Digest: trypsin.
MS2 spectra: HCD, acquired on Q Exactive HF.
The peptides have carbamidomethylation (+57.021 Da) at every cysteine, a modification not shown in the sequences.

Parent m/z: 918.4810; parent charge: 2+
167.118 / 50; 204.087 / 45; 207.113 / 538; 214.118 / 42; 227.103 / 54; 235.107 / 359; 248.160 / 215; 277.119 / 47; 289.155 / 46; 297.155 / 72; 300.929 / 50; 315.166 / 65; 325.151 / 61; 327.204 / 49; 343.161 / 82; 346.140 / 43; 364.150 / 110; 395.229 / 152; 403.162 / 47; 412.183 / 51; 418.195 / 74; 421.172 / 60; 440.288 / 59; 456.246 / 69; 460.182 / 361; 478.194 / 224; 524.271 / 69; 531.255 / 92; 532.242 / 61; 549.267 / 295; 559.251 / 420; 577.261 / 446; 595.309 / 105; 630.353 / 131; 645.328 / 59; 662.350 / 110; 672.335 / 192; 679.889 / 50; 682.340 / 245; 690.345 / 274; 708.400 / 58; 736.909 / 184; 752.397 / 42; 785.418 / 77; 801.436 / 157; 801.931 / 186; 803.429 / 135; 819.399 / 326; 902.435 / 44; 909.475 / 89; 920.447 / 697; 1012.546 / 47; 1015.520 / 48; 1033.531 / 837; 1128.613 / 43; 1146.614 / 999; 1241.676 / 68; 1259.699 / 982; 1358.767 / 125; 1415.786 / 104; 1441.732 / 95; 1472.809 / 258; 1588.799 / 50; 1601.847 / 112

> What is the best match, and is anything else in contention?
SFEGGVIIITHSAEFTK
Probability: 99%
Alternatives: nothing close

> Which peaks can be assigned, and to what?
a2 207.113, int GGV 214.118, b2 235.107, y2 248.160, int FE 277.119, int GGVI 327.204, int EGGV 343.161, b3-18 346.140, b3 364.150, y3 395.229, b4-18 403.162, b4 421.172, b5-18 460.182, b5 478.194, y4 524.271, a6 549.267, b6-18 559.251, b6 577.261, y5 595.309, y11^2 630.353, a7 662.350, b7-18 672.335, y12^2 679.889, y6 682.340, b7 690.345, y13^2 708.400, y14^2 736.909, b8-18 785.418, y15^2 801.436, y15^2+i 801.931, b8 803.429, y7 819.399, y8-18 902.435, parent-18^2 909.475, y8 920.447, y9-18 1015.520, y9 1033.531, y10-18 1128.613, y10 1146.614, y11 1259.699, y12 1358.767, y13 1415.786, b14 1441.732, y14 1472.809, b15 1588.799, y15 1601.847